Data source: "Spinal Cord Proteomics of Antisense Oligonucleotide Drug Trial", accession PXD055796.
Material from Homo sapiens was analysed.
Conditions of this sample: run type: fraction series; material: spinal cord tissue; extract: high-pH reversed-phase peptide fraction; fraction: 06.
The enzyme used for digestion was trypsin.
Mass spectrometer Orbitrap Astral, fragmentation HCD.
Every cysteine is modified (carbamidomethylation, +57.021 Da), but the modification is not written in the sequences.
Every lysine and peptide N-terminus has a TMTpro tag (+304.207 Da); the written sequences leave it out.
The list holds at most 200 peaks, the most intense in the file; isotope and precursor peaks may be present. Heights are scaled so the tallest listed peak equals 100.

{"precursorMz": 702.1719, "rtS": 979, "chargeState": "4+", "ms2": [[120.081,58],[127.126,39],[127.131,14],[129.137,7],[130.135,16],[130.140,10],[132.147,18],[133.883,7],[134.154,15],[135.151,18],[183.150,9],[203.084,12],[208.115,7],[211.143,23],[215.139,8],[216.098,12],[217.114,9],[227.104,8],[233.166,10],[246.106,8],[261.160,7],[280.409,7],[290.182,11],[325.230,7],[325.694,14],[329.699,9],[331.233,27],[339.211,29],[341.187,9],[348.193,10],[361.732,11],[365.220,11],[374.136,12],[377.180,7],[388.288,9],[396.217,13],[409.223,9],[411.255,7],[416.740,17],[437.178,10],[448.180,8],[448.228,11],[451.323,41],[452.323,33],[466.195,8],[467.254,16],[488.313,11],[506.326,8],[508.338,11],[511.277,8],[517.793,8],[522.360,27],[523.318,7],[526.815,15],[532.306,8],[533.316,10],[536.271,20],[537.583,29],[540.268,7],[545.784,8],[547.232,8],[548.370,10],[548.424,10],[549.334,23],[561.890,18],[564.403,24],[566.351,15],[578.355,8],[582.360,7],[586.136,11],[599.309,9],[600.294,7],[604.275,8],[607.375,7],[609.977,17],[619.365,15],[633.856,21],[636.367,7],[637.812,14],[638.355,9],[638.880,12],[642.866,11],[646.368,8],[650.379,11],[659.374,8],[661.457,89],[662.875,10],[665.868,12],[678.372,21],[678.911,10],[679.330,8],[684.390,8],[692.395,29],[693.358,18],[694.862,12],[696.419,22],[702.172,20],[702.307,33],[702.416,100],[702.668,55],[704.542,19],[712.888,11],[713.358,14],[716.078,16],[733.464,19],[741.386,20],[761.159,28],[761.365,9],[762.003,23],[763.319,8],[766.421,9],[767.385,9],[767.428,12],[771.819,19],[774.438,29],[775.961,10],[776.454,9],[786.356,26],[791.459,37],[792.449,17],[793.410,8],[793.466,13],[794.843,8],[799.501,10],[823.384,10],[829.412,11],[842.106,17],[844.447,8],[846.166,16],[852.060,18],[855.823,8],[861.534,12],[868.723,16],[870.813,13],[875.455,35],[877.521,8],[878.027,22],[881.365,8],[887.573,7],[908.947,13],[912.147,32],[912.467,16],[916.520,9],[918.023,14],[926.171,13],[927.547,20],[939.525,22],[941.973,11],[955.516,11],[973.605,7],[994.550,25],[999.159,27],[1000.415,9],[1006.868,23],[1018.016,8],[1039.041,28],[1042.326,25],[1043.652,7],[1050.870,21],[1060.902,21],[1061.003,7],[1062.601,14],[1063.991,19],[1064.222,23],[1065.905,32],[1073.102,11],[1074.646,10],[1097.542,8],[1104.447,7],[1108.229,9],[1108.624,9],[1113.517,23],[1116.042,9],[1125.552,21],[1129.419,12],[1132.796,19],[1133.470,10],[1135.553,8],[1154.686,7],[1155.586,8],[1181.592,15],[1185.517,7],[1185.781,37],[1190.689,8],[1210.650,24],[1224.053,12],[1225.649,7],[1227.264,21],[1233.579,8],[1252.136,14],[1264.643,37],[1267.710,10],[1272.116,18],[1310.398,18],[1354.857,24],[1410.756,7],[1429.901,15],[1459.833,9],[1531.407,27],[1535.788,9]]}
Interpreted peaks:
m/z 451.323: y1
m/z 564.403: y2
m/z 661.457: y3
m/z 331.233: y3^2
m/z 861.534: y5
m/z 878.027: y13^2
m/z 549.334: b2
m/z 678.372: b3
m/z 791.459: b4
m/z 633.856: b8^2
m/z 916.520: b13^2
m/z 1073.102: b16^2
m/z 532.306: b2-17
m/z 774.438: b4-17
m/z 517.793: b6-17^2
m/z 1459.833: b10-17
m/z 650.379: a3
m/z 702.172: parent^4
m/z 348.193: internal-FLS
m/z 566.351: internal-PILLE
m/z 120.081: imm F
m/z 127.126: reporter
m/z 127.131: reporter
m/z 129.137: reporter
m/z 130.135: reporter
m/z 130.140: reporter
m/z 132.147: reporter
m/z 134.154: reporter
m/z 135.151: reporter
Proposed sequence: SR[+0.9840]EIFLSQPILLELEAPLK, fairly confident
Modified residues: citrullination on R2 | Chemical formula: C118[13C]14H219N25[15N]4O36 | Intensity explained: 20% | Backbone bonds with an ion: 10 of 18 | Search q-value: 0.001 | Measured neutral mass: 2804.658 Da